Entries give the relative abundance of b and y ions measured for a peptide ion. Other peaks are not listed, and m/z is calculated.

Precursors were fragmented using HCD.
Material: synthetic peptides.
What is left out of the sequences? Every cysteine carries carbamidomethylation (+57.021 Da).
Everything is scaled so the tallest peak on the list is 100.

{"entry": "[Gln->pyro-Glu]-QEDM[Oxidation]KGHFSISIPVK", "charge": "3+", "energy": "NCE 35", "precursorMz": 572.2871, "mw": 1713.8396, "ions": [[1372.620,2.00,"b12"],[1259.536,3.00,"b11"],[1172.504,2.00,"b10"],[1059.420,2.00,"b9"],[972.388,3.00,"b8"],[890.535,9.00,"y8"],[825.320,18.01,"b7"],[743.466,30.00,"y7"],[737.890,2.00,"y13²⁺"],[735.340,1.00,"b13²⁺"],[688.261,5.00,"b6"],[686.814,4.00,"b12²⁺"],[680.376,2.00,"y12²⁺"],[656.434,16.00,"y6"],[630.272,27.00,"b11²⁺"],[606.859,4.00,"y11²⁺"],[586.756,10.00,"b10²⁺"],[543.350,21.00,"y5"],[542.811,5.00,"y10²⁺"],[530.214,18.99,"b9²⁺"],[514.300,3.00,"y9²⁺"],[503.144,9.00,"b4"],[486.698,7.00,"b8²⁺"],[456.318,7.00,"y4"],[445.771,2.00,"y8²⁺"],[413.163,23.00,"b7²⁺"],[356.109,11.00,"b3"],[343.234,100.00,"y3"],[246.181,13.00,"y2"],[241.082,8.00,"b2"],[147.113,64.99,"y1"]]}

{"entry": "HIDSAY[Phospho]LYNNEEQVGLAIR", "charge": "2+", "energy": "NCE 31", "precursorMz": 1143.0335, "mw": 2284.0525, "ions": [[1919.890,10.00,"y16"],[1832.858,4.00,"y15"],[1761.821,14.00,"y14"],[1756.721,10.00,"b14"],[1657.653,3.00,"b13"],[1529.594,4.00,"b12"],[1518.791,34.01,"y13"],[1405.707,62.99,"y12"],[1271.509,5.00,"b10"],[1242.644,66.99,"y11"],[1157.466,16.00,"b9"],[1128.601,28.00,"y10"],[1043.423,26.00,"b8"],[1014.558,23.00,"y9"],[885.515,27.00,"y8"],[880.360,35.01,"b7"],[767.276,58.01,"b6"],[756.473,27.00,"y7"],[628.414,23.00,"y6"],[529.346,58.01,"y5"],[524.246,28.00,"b5"],[472.324,6.00,"y4"],[453.209,16.00,"b4"],[366.177,52.00,"b3"],[359.240,26.00,"y3"],[288.203,12.00,"y2"],[251.150,100.00,"b2"],[175.119,36.01,"y1"]]}

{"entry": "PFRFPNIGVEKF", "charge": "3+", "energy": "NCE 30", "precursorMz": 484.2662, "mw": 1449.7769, "ions": [[1157.610,8.00,"b10"],[1028.568,11.00,"b9"],[929.499,26.00,"b8"],[903.493,5.00,"y8"],[872.478,8.00,"b7"],[759.394,100.00,"b6"],[677.369,37.99,"y11²⁺"],[643.356,7.00,"b11²⁺"],[603.835,21.00,"y10²⁺"],[579.314,81.98,"y5"],[548.298,25.00,"b4"],[522.292,12.00,"y4"],[514.787,5.00,"b9²⁺"],[465.253,32.01,"b8²⁺"],[436.742,9.00,"b7²⁺"],[423.224,27.00,"y3"],[401.230,12.00,"b3"],[380.200,81.98,"b6²⁺"],[346.703,3.00,"y6²⁺"],[323.179,8.00,"b5²⁺"],[294.181,40.99,"y2"],[274.653,17.00,"b4²⁺"],[245.128,6.00,"b2"],[166.086,70.02,"y1"]]}

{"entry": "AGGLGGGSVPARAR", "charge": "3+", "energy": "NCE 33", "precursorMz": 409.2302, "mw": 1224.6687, "ions": [[753.389,1.00,"b10"],[577.823,18.01,"y13²⁺"],[570.347,10.00,"y5"],[549.312,12.00,"y12²⁺"],[520.802,8.00,"y11²⁺"],[464.260,100.00,"y10²⁺"],[435.749,17.00,"y9²⁺"],[407.238,4.00,"y8²⁺"],[378.727,2.00,"y7²⁺"],[335.211,2.00,"y6²⁺"],[299.171,1.00,"b4"],[285.677,9.00,"y5²⁺"],[246.156,1.00,"y2"],[186.087,11.00,"b3"],[175.119,7.00,"y1"],[129.066,7.00,"b2"]]}

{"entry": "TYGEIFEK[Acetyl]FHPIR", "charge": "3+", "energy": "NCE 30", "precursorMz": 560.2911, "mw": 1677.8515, "ions": [[1115.600,18.99,"y8"],[968.531,12.00,"y7"],[839.489,14.00,"y6"],[789.409,9.00,"y12²⁺"],[707.878,100.00,"y11²⁺"],[679.367,10.00,"y10²⁺"],[669.383,16.00,"y5"],[614.846,25.00,"y9²⁺"],[558.303,40.99,"y8²⁺"],[522.315,15.00,"y4"],[484.769,8.00,"y7²⁺"],[451.182,2.00,"b4"],[420.248,8.00,"y6²⁺"],[385.256,39.99,"y3"],[322.140,4.00,"b3"],[288.203,2.00,"y2"],[265.118,18.01,"b2"],[175.119,11.00,"y1"]]}

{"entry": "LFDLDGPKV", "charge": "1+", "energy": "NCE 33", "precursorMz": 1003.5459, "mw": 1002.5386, "ions": [[890.462,6.00,"y8"],[743.393,16.00,"y7"],[661.319,4.00,"b6"],[628.366,21.00,"y6"],[515.282,18.99,"y5"],[400.255,100.00,"y4"],[376.187,34.01,"b3"],[343.234,29.00,"y3"],[261.160,6.00,"b2"],[246.181,13.00,"y2"]]}

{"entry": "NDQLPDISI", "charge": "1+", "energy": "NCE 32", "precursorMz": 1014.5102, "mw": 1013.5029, "ions": [[796.384,5.00,"b7"],[683.299,5.00,"b6"],[657.382,6.00,"y6"],[544.298,58.01,"y5"],[471.220,31.01,"b4"],[358.136,100.00,"b3"],[332.218,7.00,"y3"],[230.077,9.00,"b2"],[219.134,6.00,"y2"]]}

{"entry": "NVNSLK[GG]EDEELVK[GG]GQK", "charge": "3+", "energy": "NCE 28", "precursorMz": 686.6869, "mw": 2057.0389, "ions": [[1530.776,3.00,"y11"],[1385.654,3.00,"b11"],[1288.638,17.00,"y10"],[1272.570,5.00,"b10"],[1159.595,11.00,"y9"],[1044.568,8.00,"y8"],[972.505,9.00,"y15²⁺"],[922.971,100.00,"y14²⁺"],[915.526,13.00,"y7"],[899.458,3.00,"b7"],[865.950,37.99,"y13²⁺"],[863.934,3.00,"b13²⁺"],[822.434,13.00,"y12²⁺"],[786.483,17.00,"y6"],[765.892,26.00,"y11²⁺"],[693.331,2.00,"b11²⁺"],[673.399,33.01,"y5"],[644.823,3.00,"y10²⁺"],[636.789,4.00,"b10²⁺"],[574.331,41.99,"y4"],[528.278,3.00,"b5"],[458.267,2.00,"y7²⁺"],[415.194,3.00,"b4"],[337.203,3.00,"y5²⁺"],[332.193,28.00,"y3"],[328.162,5.00,"b3"],[214.119,35.01,"b2"],[147.113,10.00,"y1"]]}

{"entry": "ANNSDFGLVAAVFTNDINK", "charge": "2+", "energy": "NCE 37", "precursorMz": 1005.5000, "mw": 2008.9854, "ions": [[1508.811,8.00,"y14"],[1361.742,23.00,"y13"],[1304.721,12.00,"y12"],[1191.637,41.99,"y11"],[1092.568,68.02,"y10"],[1021.531,37.01,"y9"],[950.494,35.01,"y8"],[918.432,7.00,"b9"],[851.426,96.00,"y7"],[819.363,15.00,"b8"],[706.279,10.00,"b7"],[704.357,100.00,"y6"],[603.310,64.01,"y5"],[502.189,20.00,"b5"],[489.267,45.00,"y4"],[387.162,8.00,"b4"],[374.240,48.00,"y3"],[300.130,16.00,"b3"],[261.156,85.01,"y2"],[186.087,73.00,"b2"],[147.113,17.00,"y1"]]}

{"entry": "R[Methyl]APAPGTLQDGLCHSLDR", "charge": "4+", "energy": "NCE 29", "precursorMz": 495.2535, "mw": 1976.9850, "ions": [[1200.543,2.00,"y10"],[1072.484,8.00,"y9"],[957.457,9.00,"y8"],[900.436,1.00,"y7"],[787.352,15.00,"y6"],[784.878,5.00,"y14²⁺"],[778.457,4.00,"b8"],[736.352,16.00,"y13²⁺"],[707.841,8.00,"y12²⁺"],[665.373,26.00,"b7"],[657.317,18.99,"y11²⁺"],[627.321,18.01,"y5"],[600.775,28.00,"y10²⁺"],[564.325,20.00,"b6"],[536.746,33.01,"y9²⁺"],[523.588,20.00,"y14³⁺"],[490.262,21.00,"y4"],[479.232,27.00,"y8²⁺"],[450.721,3.00,"y7²⁺"],[438.547,1.00,"y11³⁺"],[410.251,100.00,"b4"],[403.230,6.00,"y3"],[394.179,10.00,"y6²⁺"],[333.190,4.00,"b7²⁺"],[314.164,5.00,"y5²⁺"],[290.146,3.00,"y2"],[282.666,3.00,"b6²⁺"],[254.156,4.00,"b5²⁺"],[242.161,21.00,"b2"],[175.119,13.00,"y1"],[170.111,3.00,"b3²⁺"]]}

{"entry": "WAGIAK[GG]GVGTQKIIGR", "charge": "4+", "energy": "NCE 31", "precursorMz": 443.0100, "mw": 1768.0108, "ions": [[1028.621,5.00,"y10"],[971.600,1.00,"y9"],[872.531,9.00,"y8"],[815.510,2.00,"y7"],[727.944,2.00,"y13²⁺"],[714.462,6.00,"y6"],[671.402,21.00,"y12²⁺"],[635.883,14.00,"y11²⁺"],[586.404,16.00,"y5"],[528.318,6.00,"y15³⁺"],[514.814,100.00,"y10²⁺"],[504.639,4.00,"y14³⁺"],[499.266,12.00,"b5"],[486.303,17.00,"y9²⁺"],[485.632,5.00,"y13³⁺"],[458.309,33.01,"y4"],[447.937,8.00,"y12³⁺"],[436.769,37.99,"y8²⁺"],[424.258,4.00,"y11³⁺"],[408.259,5.00,"y7²⁺"],[357.735,2.00,"y6²⁺"],[345.224,29.00,"y3"],[315.145,9.00,"b3"],[293.705,3.00,"y5²⁺"],[258.124,11.00,"b2"],[232.140,12.00,"y2"],[229.658,1.00,"y4²⁺"],[175.119,5.00,"y1"]]}

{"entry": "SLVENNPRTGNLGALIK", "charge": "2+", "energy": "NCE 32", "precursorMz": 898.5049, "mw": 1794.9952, "ions": [[1649.897,9.09,"b16"],[1536.813,45.46,"b15"],[1423.729,45.46,"b14"],[1367.775,18.18,"y13"],[1352.692,9.09,"b13"],[1295.670,9.09,"b12"],[1182.586,18.18,"b11"],[1139.690,36.35,"y11"],[910.474,9.09,"b8"],[886.536,9.09,"y9"],[798.447,27.27,"y15²⁺"],[768.910,18.18,"b15²⁺"],[748.913,18.18,"y14²⁺"],[712.368,72.71,"b14²⁺"],[684.391,36.35,"y13²⁺"],[676.849,45.46,"b13²⁺"],[657.320,18.18,"b6"],[648.339,9.09,"b12²⁺"],[591.797,9.09,"b11²⁺"],[543.277,9.09,"b5"],[501.340,27.27,"y5"],[444.318,9.09,"y4"],[429.234,18.18,"b4"],[373.281,36.35,"y3"],[300.192,45.46,"b3"],[260.197,100.00,"y2"],[201.123,100.00,"b2"],[147.113,81.84,"y1"]]}